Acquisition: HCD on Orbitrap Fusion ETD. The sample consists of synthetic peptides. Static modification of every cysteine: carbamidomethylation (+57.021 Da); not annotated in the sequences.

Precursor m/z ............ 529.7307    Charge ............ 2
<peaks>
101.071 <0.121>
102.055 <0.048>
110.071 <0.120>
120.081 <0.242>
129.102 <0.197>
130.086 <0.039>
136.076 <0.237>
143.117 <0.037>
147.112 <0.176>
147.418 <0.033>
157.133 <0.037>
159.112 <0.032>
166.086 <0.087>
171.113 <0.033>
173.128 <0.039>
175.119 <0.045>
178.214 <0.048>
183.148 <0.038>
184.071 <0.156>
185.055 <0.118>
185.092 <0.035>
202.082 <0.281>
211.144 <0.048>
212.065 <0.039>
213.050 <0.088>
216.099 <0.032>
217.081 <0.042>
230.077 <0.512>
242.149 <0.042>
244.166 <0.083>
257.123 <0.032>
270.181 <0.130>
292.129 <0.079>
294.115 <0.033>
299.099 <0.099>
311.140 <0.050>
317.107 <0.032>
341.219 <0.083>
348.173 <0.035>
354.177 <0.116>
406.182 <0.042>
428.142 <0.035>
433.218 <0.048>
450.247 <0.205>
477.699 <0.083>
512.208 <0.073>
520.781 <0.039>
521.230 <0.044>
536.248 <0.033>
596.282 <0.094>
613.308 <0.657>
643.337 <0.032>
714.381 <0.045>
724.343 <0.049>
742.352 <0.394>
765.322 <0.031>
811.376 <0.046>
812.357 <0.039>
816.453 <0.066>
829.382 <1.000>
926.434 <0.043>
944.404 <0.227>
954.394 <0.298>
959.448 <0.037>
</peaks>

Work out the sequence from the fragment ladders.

For the precursor at m/z 529.7307 in charge state 2+, the neutral mass is 1057.447 Da.

Here is the y series, read from the C-terminus and starting from water plus a proton (19.018):
y1 166.086: +147.068 = F
y3 450.247: +284.161 = a gap (could be Q + R, in either order)
y4 613.308: +163.061 = Y
y5 742.352: +129.044 = E
y6 829.382: +87.030 = S
y7 944.404: +115.022 = D
From the last y ion to the whole peptide (MH+): 114.05 = N

The b ions, taken from the N-terminus, build up from a proton (1.007):
b2 230.077: +229.070 = a gap (could be D + N, in either order)
b3 317.107: +87.030 = S
b(n) 765.322: +448.215 = an unresolved gap
Remainder from the last b ion to MH+ minus water: 275.12 = a gap (could be F + Q, or K + M(+15.99), in either order)

Joining the ladders at b 765.322 and y 450.247: 156.11 = R
Joining the ladders at b 765.322 and y 166.086: 128.05 = Q

It matches NDSEYRQF, which is 1057.446 Da by calculation.

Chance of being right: 0.99
Peaks accounted for:
y6	829.38
y4	613.31
b2	230.08
y5	742.35
a2	202.08
imm F	120.08
imm Y	136.08
y7	944.40
y3	450.25
imm Q	101.07
b3-H2O	299.10
y4-NH3	596.28
b2-NH3	213.05
y1	166.09
y5-H2O	724.34
imm E	102.06
y3-NH3	433.22
y6-H2O	811.38
SE internal	217.08
b2-H2O	212.07
y6-NH3	812.36
b4-H2O	428.14
SEYR internal	536.25
b3	317.11
b6	765.32